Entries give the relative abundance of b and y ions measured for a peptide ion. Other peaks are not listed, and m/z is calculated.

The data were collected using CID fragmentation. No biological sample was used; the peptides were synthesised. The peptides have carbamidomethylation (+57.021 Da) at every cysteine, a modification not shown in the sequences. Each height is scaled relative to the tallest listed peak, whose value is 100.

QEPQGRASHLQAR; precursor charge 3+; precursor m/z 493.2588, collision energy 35
610.834   100 "y11++"
483.220   12 "b4"
258.108   11 "b2"
498.278   8 "y9++"
374.215   5 "y3"
312.682   5 "y5++"
624.358   4 "y5"
675.355   4 "y12++"
175.119   3 "y1"
356.198   3 "y6++"
562.308   3 "y10++"
616.810   2 "b11++"
552.781   2 "b10++"
427.709   2 "b8++"
244.153   2 "y4++"
355.161   1 "b3"
782.427   1 "y7"
540.241   1 "b5"
348.675   1 "b6++"
246.156   1 "y2"
696.342   1 "b6"
384.193   1 "b7++"
767.379   1 "b7"
854.411   1 "b8"
711.390   1 "y6"
938.528   1 "y8"
496.239   1 "b9++"
995.549   1 "y9"

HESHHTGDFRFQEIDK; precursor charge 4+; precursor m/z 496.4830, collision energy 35
541.785   100 "y8++"
451.181   38 "b8++"
451.202   38 "b11+++"
612.940   20 "b15+++"
678.333   13 "y11++"
627.809   7 "y10++"
628.259   7 "b5"
314.633   3 "b5++"
491.200   3 "b4"
536.903   3 "b13+++"
267.109   3 "b2"
615.955   3 "y15+++"
365.157   3 "b6++"
468.251   2 "y7++"
375.224   2 "y3"
572.941   2 "y14+++"
574.597   2 "b14+++"
301.123   2 "b8+++"
746.863   2 "y12++"
452.558   1 "y11+++"
262.140   1 "y2"
147.113   1 "y1"
599.299   1 "y9++"
354.141   1 "b3"
390.200   1 "y6++"
804.851   1 "b13++"
602.766   1 "b10++"
779.393   1 "y6"
164.405   1 "b4+++"
918.906   1 "b15++"
246.104   1 "b4++"
399.868   1 "y9+++"
402.180   1 "b10+++"
729.306   1 "b6"
676.300   1 "b11++"
632.325   1 "y5"
524.715   1 "b9++"
786.328   1 "b7"
504.266   1 "y4"
350.146   1 "b9+++"
740.329   1 "b12++"
815.392   1 "y13++"
210.091   1 "b5+++"
252.637   1 "y4++"
861.393   1 "b14++"
1082.563   1 "y8"
312.503   1 "y7+++"
901.355   1 "b8"

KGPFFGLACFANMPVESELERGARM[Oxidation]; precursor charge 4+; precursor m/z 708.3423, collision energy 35
695.317   100 "y18+++"
695.343   100 "y12++"
817.885   84 "y14++"
818.456   84 "b8"
853.403   35 "y15++"
819.402   32 "b15++"
721.341   29 "b13++"
926.938   26 "y16++"
927.439   26 "b17++"
760.863   23 "y13++"
463.898   16 "y12+++"
655.821   15 "b12++"
598.800   15 "b11++"
671.638   13 "y17+++"
563.281   12 "b10++"
978.487   9 "b9"
489.747   8 "b9++"
634.335   7 "b6"
747.419   7 "b7"
1006.953   6 "y17++"
569.271   6 "y15+++"
507.578   6 "y13+++"
646.817   4 "y11++"
577.313   4 "b5"
597.283   3 "y10++"
409.732   3 "b8++"
1125.555   3 "b10"
532.761   2 "y9++"
545.592   2 "y14+++"
752.019   2 "y20+++"
430.245   2 "b4"
1196.592   2 "b11"
901.422   2 "y24+++"
883.923   2 "b16++"
801.041   1 "y21+++"
813.393   1 "b22+++"
1441.676   1 "b13"
450.213   1 "y4"
882.415   1 "y23+++"
1127.524   1 "y20++"
735.357   1 "y6"
794.385   1 "b21+++"
977.483   1 "y8"
848.441   1 "y7"
393.191   1 "y3"
769.868   1 "b14++"
606.314   1 "y5"
431.547   1 "y11+++"
374.213   1 "b7++"
1042.472   1 "y18++"
733.011   1 "y19+++"
1310.635   1 "b12"
326.499   1 "y8+++"
398.524   1 "y10+++"
303.661   1 "y5++"
1048.503   1 "b19++"
245.790   1 "y6+++"
368.182   1 "y6++"
322.154   1 "y2"
355.510   1 "y9+++"
289.160   1 "b5++"
1064.515   1 "y9"
1255.104   1 "b23++"
1274.593   1 "y22++"
283.176   1 "b3"
1193.558   1 "y10"
1351.630   1 "y24++"
1219.585   1 "b22++"
1292.626   1 "y11"

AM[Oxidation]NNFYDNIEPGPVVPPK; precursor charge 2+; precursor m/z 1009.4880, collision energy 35
790.482   100 "y8"
1677.758   54 "b15"
341.218   52 "y3"
919.525   45 "y9"
1228.494   37 "b10"
1099.451   18 "b9"
693.429   16 "y7"
1261.679   15 "y12"
1146.652   13 "y11"
872.324   11 "b7"
1424.742   10 "y13"
1032.609   8 "y10"
594.234   8 "b5"
1578.689   7 "b14"
440.287   6 "y4"
757.297   6 "b6"
986.367   5 "b8"
1571.810   4 "y14"
636.408   3 "y6"
900.452   3 "y16++"
1382.568   2 "b12"
447.166   2 "b4"
843.430   1 "y15++"
1325.547   1 "b11"
1871.863   1 "b17"
786.409   1 "y14++"
631.343   1 "y12++"
573.830   1 "y11++"
1685.853   1 "y15"
1799.896   1 "y16"
539.355   1 "y5"
1774.811   1 "b16"
1479.621   1 "b13"
333.123   1 "b3"

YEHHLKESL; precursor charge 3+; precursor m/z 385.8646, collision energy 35
432.240   100 "y7++"
512.746   33 "b8++"
496.762   28 "y8++"
363.711   19 "y6++"
293.113   16 "b2"
589.356   10 "y5"
284.119   8 "b4++"
476.271   7 "y4"
430.172   7 "b3"
469.230   6 "b7++"
132.102   5 "y1"
340.661   5 "b5++"
726.414   5 "y6"
348.177   4 "y3"
295.181   3 "y5++"
567.231   3 "b4"
404.709   3 "b6++"
219.134   2 "y2"
680.315   2 "b5"
808.410   1 "b6"
110.071   1 "imm(H)"
215.590   1 "b3++"
863.473   1 "y7"

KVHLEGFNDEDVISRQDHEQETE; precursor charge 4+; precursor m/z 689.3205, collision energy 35
869.741   100 "b22+++"
870.439   99 "b15++"
793.358   97 "y13++"
836.058   84 "b21+++"
648.612   77 "y16+++"
915.393   42 "y15++"
520.762   33 "b9++"
972.414   32 "y16++"
642.796   30 "b11++"
585.283   30 "b10++"
857.879   29 "y14++"
735.845   27 "y12++"
406.227   20 "b7++"
463.248   20 "b8++"
876.060   18 "y22+++"
750.358   16 "b19+++"
1074.459   16 "y18++"
635.252   15 "y5"
623.315   14 "b16+++"
607.356   14 "b5"
811.446   13 "b7"
661.657   11 "b17+++"
797.351   11 "y20+++"
586.252   8 "y9++"
664.378   7 "b6"
365.230   7 "b3"
478.314   7 "b4"
249.108   7 "y2"
572.255   7 "y14+++"
772.311   6 "y6"
748.873   6 "b13++"
925.489   6 "b8"
792.389   6 "b14++"
707.343   5 "b18+++"
629.768   5 "y10++"
887.338   4 "y7"
506.209   4 "y4"
347.510   4 "b9+++"
304.182   4 "b5++"
378.151   4 "y3"
1060.511   4 "b18++"
991.982   3 "b17++"
934.469   3 "b16++"
1040.516   3 "b9"
1015.396   3 "y8"
716.642   3 "y18+++"
759.656   2 "y19+++"
692.331   2 "b12++"
580.629   2 "b15+++"
529.241   2 "y13+++"
1045.948   2 "y17++"
332.692   2 "b6++"
1138.981   1 "y19++"
499.584   1 "b13+++"
1125.033   1 "b19++"
508.202   1 "y8++"
390.524   1 "b10+++"
444.173   1 "y7++"
228.171   1 "b2"
1284.585   1 "b11"
391.171   1 "y9+++"
1258.529   1 "y10"
457.876   1 "y11+++"
1195.523   1 "y20++"
1171.497   1 "y9"
271.154   1 "b7+++"
420.181   1 "y10+++"
222.131   1 "b6+++"
1470.682   1 "y12"
309.168   1 "b8+++"
1371.614   1 "y11"
1383.654   1 "b12"
1496.738   1 "b13"
1169.559   1 "b10"
1189.062   1 "b20++"
203.124   1 "b5+++"
1739.871   1 "b15"

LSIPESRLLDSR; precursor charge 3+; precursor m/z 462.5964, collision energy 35
536.791   100 "y9++"
593.333   24 "y10++"
636.849   11 "y11++"
262.151   9 "y2"
562.819   4 "b10++"
201.123   3 "b2"
423.743   2 "y7++"
314.207   2 "b3"
377.178   1 "y3"
488.265   1 "y8++"
448.764   1 "b8++"
505.306   1 "b9++"
392.222   1 "b7++"
490.262   1 "y4"
627.335   1 "b6"
540.303   1 "b5"
603.346   1 "y5"
175.119   1 "y1"
411.260   1 "b4"
380.227   1 "y6++"
896.520   1 "b8"
606.335   1 "b11++"
783.436   1 "b7"
245.635   1 "y4++"
759.447   1 "y6"
846.479   1 "y7"
302.177   1 "y5++"

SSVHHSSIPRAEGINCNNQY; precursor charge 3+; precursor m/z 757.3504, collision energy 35
729.876   100 "b14++"
786.898   45 "b15++"
718.323   17 "y12++"
644.823   16 "b12++"
982.405   16 "y8"
812.299   16 "y6"
835.406   11 "b8"
925.383   11 "y7"
544.783   9 "b10++"
580.302   8 "b11++"
673.334   6 "b13++"
722.322   5 "b7"
932.458   5 "b9"
418.206   4 "b8++"
548.258   4 "b5"
310.140   4 "y2"
538.226   3 "y4"
424.183   3 "y3"
818.381   2 "y14++"
411.199   2 "b4"
635.290   2 "b6"
669.796   2 "y11++"
1182.484   2 "y10"
1048.490   1 "y18++"
998.956   1 "y17++"
1435.638   1 "y12"
361.664   1 "b7++"
774.865   1 "y13++"
1111.447   1 "y9"
466.733   1 "b9++"
274.140   1 "b3"
274.632   1 "b5++"
318.148   1 "b6++"
1092.006   1 "y19++"
1458.745   1 "b14"
1288.639   1 "b12"
1159.597   1 "b11"
1088.560   1 "b10"
1338.586   1 "y11"

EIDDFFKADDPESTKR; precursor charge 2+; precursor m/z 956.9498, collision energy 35
717.389   100 "y6"
1196.511   43 "b10"
1018.480   20 "y9"
832.416   19 "y7"
778.373   16 "y13++"
1081.484   12 "b9"
1146.575   10 "y10"
491.294   6 "y4"
1293.563   6 "b11"
1293.643   6 "y11"
1738.781   3 "b15"
767.325   3 "b6"
966.457   2 "b8"
620.256   2 "b5"
620.336   2 "y5"
1422.606   2 "b12"
647.285   1 "b11++"
647.325   1 "y11++"
895.420   1 "b7"
1440.712   1 "y12"
473.188   1 "b4"
711.807   1 "b12++"
474.225   1 "y8++"
404.262   1 "y3"
303.214   1 "y2"
1610.686   1 "b14"
509.744   1 "y9++"
1670.766   1 "y14"
1509.638   1 "b13"
1555.739   1 "y13"
358.161   1 "b3"
869.894   1 "b15++"
541.245   1 "b9++"
598.759   1 "b10++"

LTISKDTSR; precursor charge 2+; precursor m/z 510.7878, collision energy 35
403.722   100 "y7++"
693.353   88 "y6"
454.246   68 "y8++"
806.437   49 "y7"
478.226   44 "y4"
363.199   41 "y3"
606.321   30 "y5"
658.377   24 "b6"
215.139   15 "b2"
347.180   10 "y6++"
846.457   7 "b8"
415.255   7 "b4"
175.119   7 "y1"
303.664   5 "y5++"
543.350   4 "b5"
907.484   3 "y8"
759.425   3 "b7"
262.151   2 "y2"
380.216   1 "b7++"
328.223   1 "b3"
272.179   1 "b5++"

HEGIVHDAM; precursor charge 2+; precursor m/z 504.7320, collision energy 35
430.206   100 "b8++"
394.688   72 "b7++"
473.181   30 "y4"
742.355   18 "y7"
536.283   13 "b5"
267.109   11 "b2"
673.342   10 "b6"
337.174   9 "b6++"
871.398   7 "y8"
437.214   7 "b4"
572.250   5 "y5"
221.095   4 "y2"
788.369   3 "b7"
859.406   2 "b8"
324.130   2 "b3"
336.122   1 "y3"
685.334   1 "y6"
150.058   1 "y1"
237.094   1 "y4++"
436.203   1 "y8++"
343.171   1 "y6++"
268.645   1 "b5++"

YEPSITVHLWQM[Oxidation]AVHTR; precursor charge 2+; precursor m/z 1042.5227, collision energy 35
896.470   100 "y15++"
1294.647   38 "y10"
1157.588   16 "y9"
1494.763   11 "y12"
927.457   10 "b8"
858.425   9 "y7"
1393.716   8 "y11"
1226.620   7 "b10"
1671.820   7 "b14"
413.226   6 "y3"
730.366   5 "y6"
1354.679   5 "b11"
747.885   4 "y12++"
790.398   4 "b7"
804.427   3 "y13++"
512.294   3 "y4"
647.827   3 "y10++"
1607.848   3 "y13"
1808.879   3 "b15"
1572.752   2 "b13"
583.331   2 "y5"
1044.504   2 "y8"
1501.714   2 "b12"
691.330   1 "b6"
590.282   1 "b5"
1791.932   1 "y15"
390.166   1 "b3"
1909.927   1 "b16"
697.362   1 "y11++"
955.467   1 "b16++"
904.943   1 "b15++"
786.879   1 "b13++"
1694.880   1 "y14"
477.198   1 "b4"
293.113   1 "b2"
751.361   1 "b12++"
579.298   1 "y9++"
464.232   1 "b8++"

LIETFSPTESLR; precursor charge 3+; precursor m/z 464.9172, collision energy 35
395.209   100 "y7++"
604.334   39 "b5"
351.693   36 "y6++"
288.203   33 "y2"
356.218   15 "b3"
605.325   15 "y5"
504.278   15 "y4"
227.175   14 "b2"
175.119   13 "y1"
691.366   10 "b6"
303.166   9 "y5++"
375.235   6 "y3"
702.378   6 "y6"
457.266   6 "b4"
640.330   5 "y11++"
519.267   4 "y9++"
188.121   1 "y3++"
789.410   1 "y7"
468.743   1 "y8++"
788.419   1 "b7"
1018.509   1 "b9"
1105.541   1 "b10"